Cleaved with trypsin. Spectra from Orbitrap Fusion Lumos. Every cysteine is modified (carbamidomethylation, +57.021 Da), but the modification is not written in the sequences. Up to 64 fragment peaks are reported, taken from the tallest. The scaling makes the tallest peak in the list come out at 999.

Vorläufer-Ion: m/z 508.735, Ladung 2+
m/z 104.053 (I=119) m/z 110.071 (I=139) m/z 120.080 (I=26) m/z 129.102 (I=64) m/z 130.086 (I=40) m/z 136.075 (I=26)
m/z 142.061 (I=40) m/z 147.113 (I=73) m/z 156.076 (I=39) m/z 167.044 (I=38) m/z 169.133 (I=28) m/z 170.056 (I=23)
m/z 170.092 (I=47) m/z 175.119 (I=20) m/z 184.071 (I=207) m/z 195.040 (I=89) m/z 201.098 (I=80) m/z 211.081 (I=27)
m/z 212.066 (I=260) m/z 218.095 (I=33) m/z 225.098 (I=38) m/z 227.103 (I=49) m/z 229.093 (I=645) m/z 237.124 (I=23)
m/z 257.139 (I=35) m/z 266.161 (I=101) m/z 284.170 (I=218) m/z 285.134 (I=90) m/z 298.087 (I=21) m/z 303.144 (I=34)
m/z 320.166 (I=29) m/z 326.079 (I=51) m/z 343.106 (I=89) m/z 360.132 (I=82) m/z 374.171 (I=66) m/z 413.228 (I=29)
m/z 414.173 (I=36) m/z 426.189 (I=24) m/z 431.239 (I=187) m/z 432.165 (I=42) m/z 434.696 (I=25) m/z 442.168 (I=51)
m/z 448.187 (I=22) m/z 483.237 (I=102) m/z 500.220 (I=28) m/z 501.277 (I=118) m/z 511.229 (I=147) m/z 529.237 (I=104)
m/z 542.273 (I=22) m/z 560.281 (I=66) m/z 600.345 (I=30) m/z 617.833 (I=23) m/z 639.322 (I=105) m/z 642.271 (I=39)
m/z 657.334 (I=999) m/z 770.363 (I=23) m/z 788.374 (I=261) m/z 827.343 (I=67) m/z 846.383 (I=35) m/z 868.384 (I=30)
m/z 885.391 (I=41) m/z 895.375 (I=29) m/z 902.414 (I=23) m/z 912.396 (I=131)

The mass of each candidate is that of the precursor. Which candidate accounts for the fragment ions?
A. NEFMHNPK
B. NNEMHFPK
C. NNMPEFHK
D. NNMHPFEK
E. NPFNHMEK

C, which is NNMPEFHK.

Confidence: 99%
Peaks accounted for: 104.05 M immonium; 110.07 H immonium; 120.08 F immonium; 129.10 y1-H2O+; 130.09 y1-NH3+; 147.11 y1+; 201.10 a2+; 211.08 b2-H2O+; 212.07 b2-NH3+; 227.10 int PE; 229.09 b2+; 257.14 int FH-CO; 266.16 y2-H2O+; 284.17 y2+; 285.13 int FH; 320.17 y5-H2O++; 343.11 b3-NH3+; 360.13 b3+; 374.17 int PEF; 413.23 y3-H2O+; 414.17 int EFH; 431.24 y3+; 500.22 p-NH3++; 511.23 int PEFH; 542.27 y4-H2O+; 560.28 y4+; 639.32 y5-H2O+; 657.33 y5+; 770.36 y6-H2O+; 788.37 y6+; 885.39 y7-NH3+; 902.41 y7+